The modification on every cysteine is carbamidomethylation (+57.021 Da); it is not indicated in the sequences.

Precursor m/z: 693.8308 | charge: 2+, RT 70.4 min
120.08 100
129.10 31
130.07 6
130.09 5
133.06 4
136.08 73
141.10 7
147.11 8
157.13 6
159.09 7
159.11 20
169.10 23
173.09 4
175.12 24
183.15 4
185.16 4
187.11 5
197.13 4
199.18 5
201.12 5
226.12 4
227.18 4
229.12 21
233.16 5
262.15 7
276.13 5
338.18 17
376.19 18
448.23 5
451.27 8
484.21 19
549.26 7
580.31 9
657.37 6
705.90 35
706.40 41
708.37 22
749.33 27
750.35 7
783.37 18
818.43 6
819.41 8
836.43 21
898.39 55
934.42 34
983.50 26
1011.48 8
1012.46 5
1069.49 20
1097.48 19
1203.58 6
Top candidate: LDFIDAYSAESR - 99%
Modifications: none
Calculated monoisotopic mass: 1385.6463 Da
Mass error: +0.5 ppm
Intensity explained: 40%
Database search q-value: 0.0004
Protein: ABC transporter F family member 4 (ABCF4, A0A3Q7HX06)
Location: 310-321
Order not fixed by the main ion series: L1-D2, A6-Y7, S8-E10
Interpreted peaks:
120.08  immonium F
136.08  immonium Y
898.39  y8
175.12  y1
229.12  b2
376.19  b3
783.37  y7
1011.48  y9
262.15  y2
549.26  y5
201.12  a2

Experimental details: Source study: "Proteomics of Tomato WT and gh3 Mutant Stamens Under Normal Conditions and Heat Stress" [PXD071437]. In terms of species, the sample is from Solanum lycopersicum. Conditions of this sample: strain: Micro-Tom; material: stamens from 10 mm floral buds. The protease here was trypsin. Acquisition was done on Q Exactive.